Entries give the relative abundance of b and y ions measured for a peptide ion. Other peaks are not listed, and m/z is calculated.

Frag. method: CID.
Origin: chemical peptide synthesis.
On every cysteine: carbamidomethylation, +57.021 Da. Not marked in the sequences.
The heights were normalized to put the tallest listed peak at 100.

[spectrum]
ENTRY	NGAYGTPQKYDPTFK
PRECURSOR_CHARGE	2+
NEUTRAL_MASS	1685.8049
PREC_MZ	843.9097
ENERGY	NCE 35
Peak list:
m=243.11;h=3 "b(3)+" / m=294.18;h=5 "y(2)+" / m=395.23;h=13 "y(3)+" / m=406.17;h=3 "b(4)+" / m=459.23;h=1 "b(9)++" / m=492.28;h=65 "y(4)+"
m=562.29;h=3 "y(9)++" / m=564.24;h=3 "b(6)+" / m=607.31;h=6 "y(5)+" / m=612.82;h=4 "y(10)++" / m=641.33;h=3 "y(11)++" / m=661.29;h=2 "b(7)+"
m=697.32;h=6 "b(13)++" / m=722.86;h=20 "y(12)++" / m=758.38;h=9 "y(13)++" / m=770.37;h=10 "y(6)+" / m=786.89;h=9 "y(14)++" / m=898.47;h=5 "y(7)+"
m=917.45;h=2 "b(9)+" / m=1026.53;h=1 "y(8)+" / m=1080.51;h=4 "b(10)+" / m=1123.58;h=41 "y(9)+" / m=1195.54;h=100 "b(11)+" / m=1224.63;h=4 "y(10)+"
m=1281.65;h=18 "y(11)+" / m=1292.59;h=4 "b(12)+" / m=1393.64;h=4 "b(13)+" / m=1444.71;h=6 "y(12)+" / m=1515.75;h=1 "y(13)+" / m=1540.71;h=4 "b(14)+"

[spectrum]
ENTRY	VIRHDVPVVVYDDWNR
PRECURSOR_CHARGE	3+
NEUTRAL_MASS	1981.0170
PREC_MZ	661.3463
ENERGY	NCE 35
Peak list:
m=213.16;h=1 "b(2)+" / m=289.16;h=2 "y(2)+" / m=311.18;h=5 "b(5)++" / m=353.15;h=1 "y(5)++" / m=360.71;h=14 "b(6)++" / m=369.26;h=1 "b(3)+"
m=409.24;h=22 "b(7)++" / m=434.68;h=8 "y(6)++" / m=458.77;h=71 "b(8)++" / m=475.24;h=9 "y(3)+" / m=484.22;h=10 "y(7)++" / m=506.32;h=1 "b(4)+"
m=508.31;h=90 "b(9)++" / m=533.75;h=8 "y(8)++" / m=557.84;h=78 "b(10)++" / m=583.29;h=1 "y(9)++" / m=590.27;h=16 "y(4)+" / m=621.35;h=11 "b(5)+"
m=631.81;h=60 "y(10)++" / m=639.37;h=20 "b(11)++" / m=681.35;h=4 "y(11)++" / m=696.89;h=20 "b(12)++" / m=705.30;h=43 "y(5)+" / m=720.42;h=100 "b(6)+"
m=754.40;h=14 "b(13)++" / m=807.39;h=1 "y(13)++" / m=817.47;h=1 "b(7)+" / m=847.44;h=8 "b(14)++" / m=868.36;h=92 "y(6)+" / m=885.44;h=2 "y(14)++"
m=904.46;h=8 "b(15)++" / m=916.54;h=14 "b(8)+" / m=967.43;h=51 "y(7)+" / m=1015.60;h=12 "b(9)+" / m=1066.50;h=23 "y(8)+" / m=1114.67;h=5 "b(10)+"
m=1165.56;h=2 "y(9)+" / m=1262.62;h=6 "y(10)+" / m=1361.68;h=1 "y(11)+"

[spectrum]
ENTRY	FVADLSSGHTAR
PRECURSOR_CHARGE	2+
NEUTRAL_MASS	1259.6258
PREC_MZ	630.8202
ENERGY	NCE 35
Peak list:
m=175.12;h=1 "y(1)+" / m=246.16;h=4 "y(2)+" / m=247.14;h=18 "b(2)+" / m=314.66;h=1 "y(6)++" / m=318.18;h=5 "b(3)+" / m=347.20;h=11 "y(3)+"
m=358.18;h=4 "y(7)++" / m=414.72;h=14 "y(8)++" / m=433.21;h=16 "b(4)+" / m=457.72;h=1 "b(9)++" / m=484.26;h=13 "y(4)+" / m=507.75;h=100 "y(10)++"
m=508.25;h=100 "b(10)++" / m=541.28;h=27 "y(5)+" / m=543.76;h=1 "b(11)++" / m=546.29;h=14 "b(5)+" / m=557.29;h=9 "y(11)++" / m=628.32;h=1 "y(6)+"
m=633.32;h=2 "b(6)+" / m=715.35;h=99 "y(7)+" / m=720.36;h=2 "b(7)+" / m=777.38;h=2 "b(8)+" / m=828.43;h=39 "y(8)+" / m=914.44;h=10 "b(9)+"
m=943.46;h=26 "y(9)+" / m=1014.50;h=64 "y(10)+" / m=1015.48;h=31 "b(10)+" / m=1086.52;h=5 "b(11)+" / m=1113.56;h=1 "y(11)+"